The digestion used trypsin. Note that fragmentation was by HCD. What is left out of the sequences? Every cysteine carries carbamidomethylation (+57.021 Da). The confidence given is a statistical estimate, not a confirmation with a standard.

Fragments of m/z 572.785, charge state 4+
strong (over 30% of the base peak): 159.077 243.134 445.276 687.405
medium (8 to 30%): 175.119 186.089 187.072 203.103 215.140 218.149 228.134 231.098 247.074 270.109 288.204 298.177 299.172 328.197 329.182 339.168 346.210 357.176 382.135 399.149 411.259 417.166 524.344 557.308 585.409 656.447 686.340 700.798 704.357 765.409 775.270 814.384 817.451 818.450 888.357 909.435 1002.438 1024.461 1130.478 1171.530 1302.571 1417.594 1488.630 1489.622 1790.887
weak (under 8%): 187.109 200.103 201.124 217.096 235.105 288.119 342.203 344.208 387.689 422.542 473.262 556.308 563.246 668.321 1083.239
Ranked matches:
  DATEILHEDFMDAILEVQAK [0.99]
Molecular formula: C100H158N24O35S
Calculated monoisotopic mass: 2287.1042 Da
Matched intensity: 65%
Cleavages seen: 13 of 19
Marked peaks:
y2+ 218.149
y3+ 346.210
y4+ 445.276
y6+ 687.405
y6++ 344.208
b2+ 187.072
b3+ 288.119
b4+ 417.166
b8+ 909.435
b9+ 1024.461
b10+ 1171.530
b11+ 1302.571
b12+ 1417.594
b13+ 1488.630
y2-NH3+ 201.124
y3-H2O+ 328.197
y3-NH3+ 329.182
y5-H2O+ 556.308
y14-H2O++ 814.384
b3-H2O+ 270.109
b4-H2O+ 399.149
a2+ 159.077
internal-QA 200.103
internal-TE-CO 203.103
internal-EI-CO 215.140
internal-VQ 228.134
internal-TE 231.098
internal-EI 243.134
internal-MD 247.074
internal-VQA 299.172
internal-EVQ-H2O 339.168
internal-LEV 342.203
internal-EVQ 357.176
internal-HED 382.135
b13+ isotope 1489.622